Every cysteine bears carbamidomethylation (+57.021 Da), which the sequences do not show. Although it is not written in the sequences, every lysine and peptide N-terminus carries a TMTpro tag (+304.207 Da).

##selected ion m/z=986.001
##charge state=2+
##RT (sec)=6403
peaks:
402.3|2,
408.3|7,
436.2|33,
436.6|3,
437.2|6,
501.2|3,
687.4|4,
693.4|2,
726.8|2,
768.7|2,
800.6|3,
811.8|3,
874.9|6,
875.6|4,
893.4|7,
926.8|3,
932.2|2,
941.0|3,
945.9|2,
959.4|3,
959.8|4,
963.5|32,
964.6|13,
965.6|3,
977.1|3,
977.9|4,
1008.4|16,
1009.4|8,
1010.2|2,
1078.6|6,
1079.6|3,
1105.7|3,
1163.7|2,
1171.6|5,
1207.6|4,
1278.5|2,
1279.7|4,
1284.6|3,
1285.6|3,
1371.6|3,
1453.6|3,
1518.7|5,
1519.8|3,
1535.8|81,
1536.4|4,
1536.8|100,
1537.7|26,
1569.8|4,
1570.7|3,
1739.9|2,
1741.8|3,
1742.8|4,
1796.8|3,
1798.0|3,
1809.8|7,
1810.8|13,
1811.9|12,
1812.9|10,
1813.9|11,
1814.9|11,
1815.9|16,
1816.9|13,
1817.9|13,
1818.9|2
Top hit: MPCAEDYLSVVLNR
Confidence in the match: 99%
PTMs: only the fixed ones | Elemental formula: C79[13C]7H140N20[15N]2O26S2 | Calculated monoisotopic mass: 1969.9926 Da | Backbone bonds with an ion: 11 of 13 | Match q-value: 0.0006 | Measured neutral mass: 1969.987 Da
Ions assigned: 402.3: y3 | 501.2: y4 | 687.4: y6 | 800.6: y7 | 963.5: y8 | 1078.6: y9 | 1207.6: y10 | 1535.8: y13 | 436.2: b1 | 693.4: b3 | 893.4: b5 | 1008.4: b6 | 1171.6: b7 | 1284.6: b8 | 1371.6: b9 | 1569.8: b11 | 1796.8: b13 | 1518.7: y13-NH3 | 408.3: a1 | 977.1: parent-H2O^2 | 964.6: y8 13C | 1009.4: b6 13C | 1079.6: y9 13C | 1519.8: y13-NH3 13C | 1570.7: b11 13C

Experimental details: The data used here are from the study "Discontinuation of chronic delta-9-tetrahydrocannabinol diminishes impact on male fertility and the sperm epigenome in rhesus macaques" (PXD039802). Sample species: Macaca mulatta. Experimental condition: run type: fraction series; material: seminal fluid; mixed conditions: pre-THC, moderate THC, heavy THC and post-discontinuation samples plus pooled reference. Enzyme used for proteolysis: trypsin. Measured on Orbitrap Fusion. Low-resolution MS/MS; allow 0.5 m/z on fragment masses.